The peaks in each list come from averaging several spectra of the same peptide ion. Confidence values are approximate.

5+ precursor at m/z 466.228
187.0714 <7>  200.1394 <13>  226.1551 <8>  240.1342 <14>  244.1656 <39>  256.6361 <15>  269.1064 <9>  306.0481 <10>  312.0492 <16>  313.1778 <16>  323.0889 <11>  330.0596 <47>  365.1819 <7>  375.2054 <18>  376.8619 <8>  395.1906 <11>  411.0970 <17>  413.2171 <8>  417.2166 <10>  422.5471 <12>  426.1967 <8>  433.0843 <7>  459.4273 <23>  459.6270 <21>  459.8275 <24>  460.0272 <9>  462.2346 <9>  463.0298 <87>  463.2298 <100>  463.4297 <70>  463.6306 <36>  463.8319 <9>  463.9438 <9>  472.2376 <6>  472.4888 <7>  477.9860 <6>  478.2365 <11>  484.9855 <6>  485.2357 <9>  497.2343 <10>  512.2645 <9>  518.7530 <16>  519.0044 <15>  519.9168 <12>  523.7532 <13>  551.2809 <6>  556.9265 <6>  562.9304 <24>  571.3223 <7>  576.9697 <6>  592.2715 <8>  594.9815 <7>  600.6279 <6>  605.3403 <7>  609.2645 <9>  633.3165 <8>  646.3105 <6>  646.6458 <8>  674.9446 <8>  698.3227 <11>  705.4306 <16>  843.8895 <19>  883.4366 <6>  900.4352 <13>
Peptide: E(-18.01)KGEAYKKP(+15.99)DHYEEIHMPK
P(correct): 0.45
Could also be: E(-18.01)KGEAYKKPDH(+15.99)YEEIHMPK (confidence 0.35); E(-18.01)KGEAYKKPDHYEEIHM(+15.99)PK (confidence 0.15)
Too few site-determining ions to place the modification firmly.
Protein match: Cytochrome bo(3) ubiquinol oxidase subunit 1 (cyoB, P0ABI8); Organism: Escherichia coli
Interpreted peaks under the best match: y2 244.1656, y3 375.2054, y5^2 313.1778, y4^2 256.6361, b2 240.1342, y8^2 523.7532, y9^3 395.1906, b5 497.2343, y4 512.2645, b4 426.1967, y2-H2O 226.1551, y7 883.4366

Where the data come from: The sample was taken from Escherichia coli. Peptide fragmentation: HCD.